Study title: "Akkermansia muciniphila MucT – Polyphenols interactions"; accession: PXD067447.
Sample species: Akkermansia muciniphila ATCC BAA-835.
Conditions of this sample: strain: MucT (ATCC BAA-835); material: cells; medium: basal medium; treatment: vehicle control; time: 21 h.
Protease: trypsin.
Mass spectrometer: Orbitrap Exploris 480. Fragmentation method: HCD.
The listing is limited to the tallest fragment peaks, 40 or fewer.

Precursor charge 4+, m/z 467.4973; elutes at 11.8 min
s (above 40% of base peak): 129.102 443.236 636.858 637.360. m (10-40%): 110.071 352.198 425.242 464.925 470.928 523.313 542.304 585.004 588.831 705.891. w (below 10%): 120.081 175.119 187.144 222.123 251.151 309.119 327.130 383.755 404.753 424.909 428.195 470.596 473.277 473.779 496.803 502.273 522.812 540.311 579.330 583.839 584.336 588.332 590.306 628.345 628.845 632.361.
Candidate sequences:
- TDQTGTPSSPEPPKLRR, probability 0.90
Modifications: none
Calculated monoisotopic mass: 1865.9595 Da
Error: +0.3 ppm
Bonds covered: 5 of 16
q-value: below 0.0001
Protein: Uncharacterized protein (Amuc_0126, B2ULS6)
Precursor neutral mass: 1865.960 Da
Residues whose order the peaks leave open: T1-T6, P10-E11, P12-R16
Assignments:
- 175.119: y1+
- 383.755: y6++
- 496.803: y8++
- 583.839: y10++
- 632.361: y11++
- 327.130: b3-H2O+
- 584.336: y10++ M+1